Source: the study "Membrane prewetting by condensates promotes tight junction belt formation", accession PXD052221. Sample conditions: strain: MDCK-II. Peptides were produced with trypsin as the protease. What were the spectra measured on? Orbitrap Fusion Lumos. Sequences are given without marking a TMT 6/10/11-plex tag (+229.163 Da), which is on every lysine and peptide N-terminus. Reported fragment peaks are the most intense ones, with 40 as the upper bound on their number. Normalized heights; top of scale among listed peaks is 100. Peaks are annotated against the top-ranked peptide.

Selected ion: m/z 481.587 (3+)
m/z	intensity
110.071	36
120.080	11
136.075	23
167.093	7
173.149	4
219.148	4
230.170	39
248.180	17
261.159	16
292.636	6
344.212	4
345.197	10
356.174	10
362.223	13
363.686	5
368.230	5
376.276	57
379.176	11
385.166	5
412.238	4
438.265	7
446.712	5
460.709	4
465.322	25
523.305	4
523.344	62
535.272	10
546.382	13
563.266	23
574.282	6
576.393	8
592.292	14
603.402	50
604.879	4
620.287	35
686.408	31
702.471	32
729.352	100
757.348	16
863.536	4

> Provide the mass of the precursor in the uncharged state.
The expression (m/z − 1.00728) × 3 evaluates to 1441.739 Da.

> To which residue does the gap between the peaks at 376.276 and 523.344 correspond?
They sit 147.068 apart, and that matches phenylalanine (F) (residue mass 147.068).

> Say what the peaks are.
* 729.352 = a4+
* 523.344 = y2+
* 376.276 = y1+
* 230.170 = tag ion
* 110.071 = imm H
* 620.287 = b3+
* 686.408 = y3+
* 563.266 = b2+
* 136.075 = imm Y
* 757.348 = b4+
* 592.292 = a3+
* 379.176 = b4++
* 120.080 = imm F
* 535.272 = a2+
* 345.197 = b1+
* 412.238 = y4++
* 460.709 = b5++

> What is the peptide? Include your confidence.
1. DW[Dioxidation]GHYFK, probability 0.90